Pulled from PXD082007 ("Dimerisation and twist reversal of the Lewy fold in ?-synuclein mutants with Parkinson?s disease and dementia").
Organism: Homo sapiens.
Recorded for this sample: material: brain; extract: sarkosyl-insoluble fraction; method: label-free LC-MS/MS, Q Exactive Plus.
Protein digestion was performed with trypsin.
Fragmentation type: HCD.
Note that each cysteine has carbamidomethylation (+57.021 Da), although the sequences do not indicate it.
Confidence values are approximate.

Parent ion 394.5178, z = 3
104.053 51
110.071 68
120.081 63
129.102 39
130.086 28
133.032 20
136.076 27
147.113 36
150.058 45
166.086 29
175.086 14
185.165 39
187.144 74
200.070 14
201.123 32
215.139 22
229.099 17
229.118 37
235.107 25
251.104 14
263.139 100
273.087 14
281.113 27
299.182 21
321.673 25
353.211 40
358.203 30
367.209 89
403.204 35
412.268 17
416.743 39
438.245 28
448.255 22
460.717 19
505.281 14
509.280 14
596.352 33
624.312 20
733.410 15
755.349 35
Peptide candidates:
1. NFDYHQMVK: 95%
Elemental formula: C53H76N14O15S
Theoretical neutral mass: 1180.5335 Da
Bonds covered: 5 of 8
From protein: Synaptojanin-1 (SYNJ1, O43426)
Observed mass: 1180.532 Da
Order taken from the database: N1-F2, Q6-V8
Peak assignments:
104.053	immonium M
110.071	immonium H
120.081	immonium F
129.102	y1-H2O
130.086	y1-NH3
136.076	immonium Y
147.113	y1
321.673	y5²⁺
403.204	y6²⁺
460.717	y7²⁺
505.281	y4